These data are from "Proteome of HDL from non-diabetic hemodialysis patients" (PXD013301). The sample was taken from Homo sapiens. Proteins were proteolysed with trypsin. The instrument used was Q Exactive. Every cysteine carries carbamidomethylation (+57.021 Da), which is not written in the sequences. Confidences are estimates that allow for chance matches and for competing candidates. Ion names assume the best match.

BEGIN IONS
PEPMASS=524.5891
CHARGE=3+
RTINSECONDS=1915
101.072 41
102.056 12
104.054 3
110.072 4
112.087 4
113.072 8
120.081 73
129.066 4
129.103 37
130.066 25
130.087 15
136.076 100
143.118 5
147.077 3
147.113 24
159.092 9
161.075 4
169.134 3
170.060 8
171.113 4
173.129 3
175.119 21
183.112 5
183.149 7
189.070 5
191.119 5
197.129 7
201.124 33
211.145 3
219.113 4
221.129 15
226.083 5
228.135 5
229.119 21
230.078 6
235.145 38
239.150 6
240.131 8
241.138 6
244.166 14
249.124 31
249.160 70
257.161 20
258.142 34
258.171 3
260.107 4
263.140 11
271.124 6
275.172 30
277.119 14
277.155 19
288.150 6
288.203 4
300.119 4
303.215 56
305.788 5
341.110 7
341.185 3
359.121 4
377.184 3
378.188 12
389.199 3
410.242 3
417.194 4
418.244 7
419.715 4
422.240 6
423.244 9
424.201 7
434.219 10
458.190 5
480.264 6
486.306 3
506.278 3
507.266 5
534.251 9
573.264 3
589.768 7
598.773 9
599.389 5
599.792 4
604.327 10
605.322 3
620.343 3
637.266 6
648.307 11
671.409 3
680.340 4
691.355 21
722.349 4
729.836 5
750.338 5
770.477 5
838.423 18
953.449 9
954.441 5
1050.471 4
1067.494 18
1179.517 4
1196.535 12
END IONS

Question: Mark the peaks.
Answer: 175.119 [y1], 303.215 [y2], 418.244 [y3], 604.327 [y4], 691.355 [y5], 838.423 [y6], 419.715 [y6++], 953.449 [y7], 1067.494 [y8], 534.251 [y8++], 1196.535 [y9], 598.773 [y9++], 648.307 [y10++], 729.836 [y11++], 277.155 [b2], 1050.471 [y8-NH3], 1179.517 [y9-NH3], 589.768 [y9-H2O++], 249.160 [a2], 201.124 [VE-CO internal], 229.119 [VE internal], 230.078 [ND internal], 235.145 [YV-CO internal], 263.140 [YV internal], 341.110 [END-H2O internal], 359.121 [END internal], 458.190 [VEND internal], 102.056 [imm E], 112.087 [imm R-NH3], 120.081 [imm F], 136.076 [imm Y], 159.092 [imm W]

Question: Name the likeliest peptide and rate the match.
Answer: IYVENDFSWDKR (0.99)

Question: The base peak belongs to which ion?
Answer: It is imm Y at m/z 136.076: the immonium ion of tyrosine.